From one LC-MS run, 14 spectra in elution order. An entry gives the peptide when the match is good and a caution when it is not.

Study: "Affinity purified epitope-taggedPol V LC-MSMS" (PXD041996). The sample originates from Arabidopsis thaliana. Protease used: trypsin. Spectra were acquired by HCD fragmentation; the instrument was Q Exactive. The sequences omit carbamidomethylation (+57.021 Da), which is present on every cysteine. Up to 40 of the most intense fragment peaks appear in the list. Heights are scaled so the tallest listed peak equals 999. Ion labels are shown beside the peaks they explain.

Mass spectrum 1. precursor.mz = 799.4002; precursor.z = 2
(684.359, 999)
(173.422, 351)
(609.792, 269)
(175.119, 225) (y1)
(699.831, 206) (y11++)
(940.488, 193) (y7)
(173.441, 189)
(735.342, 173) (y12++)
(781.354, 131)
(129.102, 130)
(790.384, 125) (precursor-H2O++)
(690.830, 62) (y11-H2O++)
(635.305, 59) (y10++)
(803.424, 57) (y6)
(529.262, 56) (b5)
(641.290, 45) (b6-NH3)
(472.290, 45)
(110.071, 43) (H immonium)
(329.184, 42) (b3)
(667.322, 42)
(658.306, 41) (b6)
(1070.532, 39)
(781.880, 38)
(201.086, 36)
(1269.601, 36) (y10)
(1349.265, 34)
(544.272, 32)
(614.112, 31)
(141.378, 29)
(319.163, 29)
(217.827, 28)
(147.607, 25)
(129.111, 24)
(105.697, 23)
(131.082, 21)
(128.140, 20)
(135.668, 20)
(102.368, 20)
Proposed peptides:
- KAEAEEHEEELKR (prob. 0.85)
PTMs: none
Elemental formula: C66H108N20O26
Explained intensity: 34%
Observed mass: 1596.786 Da
Residues whose order the peaks leave open: A4-E5, E8-K12

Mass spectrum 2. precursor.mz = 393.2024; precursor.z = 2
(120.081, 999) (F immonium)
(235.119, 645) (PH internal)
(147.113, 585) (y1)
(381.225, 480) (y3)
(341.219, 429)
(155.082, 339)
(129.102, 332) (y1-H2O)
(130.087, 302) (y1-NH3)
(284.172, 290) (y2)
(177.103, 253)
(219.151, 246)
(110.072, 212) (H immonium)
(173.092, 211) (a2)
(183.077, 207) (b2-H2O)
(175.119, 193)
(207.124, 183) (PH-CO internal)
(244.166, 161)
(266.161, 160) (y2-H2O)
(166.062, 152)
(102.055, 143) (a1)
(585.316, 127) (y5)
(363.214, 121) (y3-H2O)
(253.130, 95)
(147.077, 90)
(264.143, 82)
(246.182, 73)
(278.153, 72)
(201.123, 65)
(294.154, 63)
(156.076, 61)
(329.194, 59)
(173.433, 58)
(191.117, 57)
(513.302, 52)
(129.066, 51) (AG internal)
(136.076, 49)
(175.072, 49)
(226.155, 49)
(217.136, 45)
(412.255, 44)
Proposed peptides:
- EAGFPHK (prob. 0.85)
PTMs: none
Elemental formula: C36H52N10O10
Explained intensity: 64%
Observed mass: 784.390 Da
Residues whose order the peaks leave open: E1-A2, G3-F4

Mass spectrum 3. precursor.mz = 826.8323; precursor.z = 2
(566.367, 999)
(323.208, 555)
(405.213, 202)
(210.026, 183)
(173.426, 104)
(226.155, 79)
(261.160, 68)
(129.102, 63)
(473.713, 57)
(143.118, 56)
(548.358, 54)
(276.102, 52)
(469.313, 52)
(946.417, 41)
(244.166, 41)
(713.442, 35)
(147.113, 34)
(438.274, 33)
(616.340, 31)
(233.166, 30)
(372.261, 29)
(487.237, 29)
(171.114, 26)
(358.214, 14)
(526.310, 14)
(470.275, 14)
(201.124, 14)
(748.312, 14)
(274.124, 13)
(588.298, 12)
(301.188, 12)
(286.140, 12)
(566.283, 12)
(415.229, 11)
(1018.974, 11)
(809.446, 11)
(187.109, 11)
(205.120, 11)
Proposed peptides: unknown
Observed mass: 1651.650 Da

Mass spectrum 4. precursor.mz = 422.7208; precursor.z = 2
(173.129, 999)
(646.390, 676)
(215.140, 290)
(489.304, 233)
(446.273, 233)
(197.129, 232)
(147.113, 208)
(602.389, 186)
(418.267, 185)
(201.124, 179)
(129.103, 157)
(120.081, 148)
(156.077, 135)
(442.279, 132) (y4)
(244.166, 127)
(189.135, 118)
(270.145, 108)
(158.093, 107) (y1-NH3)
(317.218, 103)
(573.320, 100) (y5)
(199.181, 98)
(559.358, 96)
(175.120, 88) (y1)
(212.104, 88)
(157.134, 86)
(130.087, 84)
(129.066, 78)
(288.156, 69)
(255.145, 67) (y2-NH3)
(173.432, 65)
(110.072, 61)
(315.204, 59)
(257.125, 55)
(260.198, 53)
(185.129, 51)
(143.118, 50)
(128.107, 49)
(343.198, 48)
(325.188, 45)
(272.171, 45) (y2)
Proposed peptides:
- GDVMGIPR (prob. 0.80)
Observed mass: 843.427 Da

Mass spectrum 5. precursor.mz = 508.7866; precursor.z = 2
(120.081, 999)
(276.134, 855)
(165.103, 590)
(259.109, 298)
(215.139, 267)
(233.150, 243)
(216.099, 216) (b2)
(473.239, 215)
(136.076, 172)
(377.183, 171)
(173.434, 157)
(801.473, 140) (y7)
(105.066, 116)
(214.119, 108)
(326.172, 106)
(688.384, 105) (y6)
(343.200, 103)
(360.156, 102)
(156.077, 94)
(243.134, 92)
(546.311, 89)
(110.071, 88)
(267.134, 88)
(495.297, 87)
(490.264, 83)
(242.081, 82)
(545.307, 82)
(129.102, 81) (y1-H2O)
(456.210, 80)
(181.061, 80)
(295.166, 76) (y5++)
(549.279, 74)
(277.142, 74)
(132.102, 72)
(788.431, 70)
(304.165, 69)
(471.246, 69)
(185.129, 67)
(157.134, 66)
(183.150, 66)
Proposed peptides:
- SQLVEEIAK (prob. 0.90)
PTMs: none
Elemental formula: C44H77N11O16
Explained intensity: 9%
Observed mass: 1015.559 Da
Residues whose order the peaks leave open: S1-Q2, E5-K9

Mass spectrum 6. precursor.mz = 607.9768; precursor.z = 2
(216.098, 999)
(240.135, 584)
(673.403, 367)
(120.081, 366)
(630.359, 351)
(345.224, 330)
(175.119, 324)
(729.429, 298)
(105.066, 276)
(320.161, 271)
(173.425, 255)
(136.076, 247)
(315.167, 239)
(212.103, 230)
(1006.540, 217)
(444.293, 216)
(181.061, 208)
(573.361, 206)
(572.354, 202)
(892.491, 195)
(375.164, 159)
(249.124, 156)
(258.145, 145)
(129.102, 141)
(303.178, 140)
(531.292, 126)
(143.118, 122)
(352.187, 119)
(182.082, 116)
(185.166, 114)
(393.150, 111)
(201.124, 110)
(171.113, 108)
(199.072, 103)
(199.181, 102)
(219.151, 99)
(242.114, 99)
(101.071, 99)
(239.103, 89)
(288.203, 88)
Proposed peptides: no peptide assigned
Observed mass: 1213.939 Da
Several fragments fit a peptide of similar m/z: SQVFSTAADNQTQVGIR (3+), giving 175.119 (y1), 216.098 (b2), 288.203 (y2), 315.167 (b3), 345.224 (y3), 444.293 (y4), 572.354 (y5), 673.403 (y6)

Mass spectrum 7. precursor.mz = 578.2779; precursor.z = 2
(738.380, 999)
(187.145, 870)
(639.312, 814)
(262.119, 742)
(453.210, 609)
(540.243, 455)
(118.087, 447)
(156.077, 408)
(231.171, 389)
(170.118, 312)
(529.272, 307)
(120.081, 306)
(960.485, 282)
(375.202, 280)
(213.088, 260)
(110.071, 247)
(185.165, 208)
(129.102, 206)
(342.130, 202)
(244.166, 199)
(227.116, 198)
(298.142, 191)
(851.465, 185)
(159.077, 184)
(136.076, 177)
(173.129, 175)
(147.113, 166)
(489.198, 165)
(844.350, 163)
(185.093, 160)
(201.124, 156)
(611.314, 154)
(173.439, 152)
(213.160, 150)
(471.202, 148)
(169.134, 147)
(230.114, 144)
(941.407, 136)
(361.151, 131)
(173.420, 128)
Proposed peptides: none found
Observed mass: 1154.541 Da

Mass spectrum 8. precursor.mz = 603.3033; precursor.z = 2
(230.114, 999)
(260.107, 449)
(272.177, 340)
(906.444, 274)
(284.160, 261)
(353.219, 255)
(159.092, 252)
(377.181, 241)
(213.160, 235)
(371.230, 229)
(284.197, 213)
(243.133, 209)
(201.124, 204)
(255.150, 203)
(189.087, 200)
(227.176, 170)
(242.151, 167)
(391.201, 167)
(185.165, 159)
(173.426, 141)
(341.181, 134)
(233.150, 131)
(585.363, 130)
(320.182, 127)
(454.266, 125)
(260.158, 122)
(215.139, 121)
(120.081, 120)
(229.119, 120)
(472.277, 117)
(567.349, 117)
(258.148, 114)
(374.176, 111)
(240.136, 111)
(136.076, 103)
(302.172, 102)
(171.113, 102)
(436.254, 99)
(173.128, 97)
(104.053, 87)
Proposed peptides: no confident match
Observed mass: 1204.592 Da

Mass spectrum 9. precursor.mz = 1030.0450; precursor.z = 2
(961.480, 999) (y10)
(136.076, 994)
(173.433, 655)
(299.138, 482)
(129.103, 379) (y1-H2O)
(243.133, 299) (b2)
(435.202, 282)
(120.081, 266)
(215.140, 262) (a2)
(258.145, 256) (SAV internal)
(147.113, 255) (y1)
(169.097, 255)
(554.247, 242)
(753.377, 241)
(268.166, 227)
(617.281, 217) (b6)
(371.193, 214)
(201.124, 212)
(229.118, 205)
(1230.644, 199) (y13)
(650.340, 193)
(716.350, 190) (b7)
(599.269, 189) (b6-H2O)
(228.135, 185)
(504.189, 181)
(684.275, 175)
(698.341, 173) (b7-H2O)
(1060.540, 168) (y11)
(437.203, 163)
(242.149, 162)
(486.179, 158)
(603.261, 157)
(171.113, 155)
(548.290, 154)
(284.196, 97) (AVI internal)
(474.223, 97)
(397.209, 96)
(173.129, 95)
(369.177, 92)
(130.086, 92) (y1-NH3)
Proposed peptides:
- LETDSAVIGLVPCASGGTAIK (prob. 0.90)
PTMs: only the fixed ones
Elemental formula: C88H151N23O31S
Explained intensity: 37%
Observed mass: 2058.075 Da
Residues whose order the peaks leave open: L1-E2, T3-A6, G9-L10, P12-I20

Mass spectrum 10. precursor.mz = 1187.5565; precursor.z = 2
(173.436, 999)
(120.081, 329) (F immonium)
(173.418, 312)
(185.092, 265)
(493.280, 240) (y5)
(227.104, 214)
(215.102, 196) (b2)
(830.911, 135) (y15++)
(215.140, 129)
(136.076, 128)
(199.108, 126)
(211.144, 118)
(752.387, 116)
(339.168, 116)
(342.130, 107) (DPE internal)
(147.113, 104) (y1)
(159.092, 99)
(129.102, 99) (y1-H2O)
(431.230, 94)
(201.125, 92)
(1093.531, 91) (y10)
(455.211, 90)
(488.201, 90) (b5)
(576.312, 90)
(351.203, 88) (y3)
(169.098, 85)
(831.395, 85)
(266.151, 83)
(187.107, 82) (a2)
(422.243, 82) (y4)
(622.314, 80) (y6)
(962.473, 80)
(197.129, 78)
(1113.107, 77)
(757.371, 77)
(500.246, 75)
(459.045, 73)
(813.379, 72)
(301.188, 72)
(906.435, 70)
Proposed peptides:
- VDASDPEPEDLIDDQLEAAGFK (prob. 0.90)
PTMs: none
Elemental formula: C102H156N24O41
Explained intensity: 31%
Observed mass: 2373.098 Da
Residues whose order the peaks leave open: V1-D2, A3-D5, P6-E7, P8-I12, D13-L16, G20-F21

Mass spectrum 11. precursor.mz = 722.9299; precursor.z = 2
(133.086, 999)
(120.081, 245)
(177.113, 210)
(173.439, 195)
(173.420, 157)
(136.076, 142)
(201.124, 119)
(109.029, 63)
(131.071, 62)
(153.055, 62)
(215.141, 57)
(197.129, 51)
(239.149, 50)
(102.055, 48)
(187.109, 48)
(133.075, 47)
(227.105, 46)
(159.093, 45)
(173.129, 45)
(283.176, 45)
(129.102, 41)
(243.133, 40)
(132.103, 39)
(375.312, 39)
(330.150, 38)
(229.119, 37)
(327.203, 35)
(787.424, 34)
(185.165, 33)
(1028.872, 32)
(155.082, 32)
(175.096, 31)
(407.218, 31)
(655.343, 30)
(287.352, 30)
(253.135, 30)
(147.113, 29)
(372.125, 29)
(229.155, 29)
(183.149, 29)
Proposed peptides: unknown
Observed mass: 1443.845 Da

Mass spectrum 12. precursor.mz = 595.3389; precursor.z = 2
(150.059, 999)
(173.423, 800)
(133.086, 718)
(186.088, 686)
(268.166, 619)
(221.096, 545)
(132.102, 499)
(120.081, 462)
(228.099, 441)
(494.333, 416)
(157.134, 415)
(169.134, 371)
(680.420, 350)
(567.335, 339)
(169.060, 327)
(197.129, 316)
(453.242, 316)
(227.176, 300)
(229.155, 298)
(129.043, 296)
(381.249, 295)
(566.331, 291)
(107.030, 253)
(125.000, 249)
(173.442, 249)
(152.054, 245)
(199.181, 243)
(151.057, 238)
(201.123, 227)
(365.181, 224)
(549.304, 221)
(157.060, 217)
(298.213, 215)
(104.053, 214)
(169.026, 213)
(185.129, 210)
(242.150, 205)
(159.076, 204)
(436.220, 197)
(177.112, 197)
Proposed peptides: no peptide assigned
Observed mass: 1188.663 Da

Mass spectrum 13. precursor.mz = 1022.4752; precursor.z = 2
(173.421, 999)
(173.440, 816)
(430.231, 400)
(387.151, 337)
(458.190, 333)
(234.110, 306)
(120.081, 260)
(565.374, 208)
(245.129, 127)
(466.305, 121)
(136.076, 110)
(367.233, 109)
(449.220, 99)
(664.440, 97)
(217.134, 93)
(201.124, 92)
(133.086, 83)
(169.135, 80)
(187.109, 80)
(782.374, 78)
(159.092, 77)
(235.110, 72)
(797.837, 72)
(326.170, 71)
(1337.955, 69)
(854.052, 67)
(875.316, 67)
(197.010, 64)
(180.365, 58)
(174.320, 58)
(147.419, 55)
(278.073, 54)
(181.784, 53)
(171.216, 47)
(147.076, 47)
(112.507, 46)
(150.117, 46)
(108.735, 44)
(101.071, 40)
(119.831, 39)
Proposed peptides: none found
Observed mass: 2042.936 Da

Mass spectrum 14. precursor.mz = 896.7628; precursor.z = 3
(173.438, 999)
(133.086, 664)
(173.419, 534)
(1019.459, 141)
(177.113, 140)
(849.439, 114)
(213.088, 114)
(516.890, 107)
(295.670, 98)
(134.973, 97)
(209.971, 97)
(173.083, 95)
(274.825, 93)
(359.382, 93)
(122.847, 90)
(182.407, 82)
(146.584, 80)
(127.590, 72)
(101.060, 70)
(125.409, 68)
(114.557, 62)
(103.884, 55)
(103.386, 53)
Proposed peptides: no peptide assigned
Observed mass: 2687.267 Da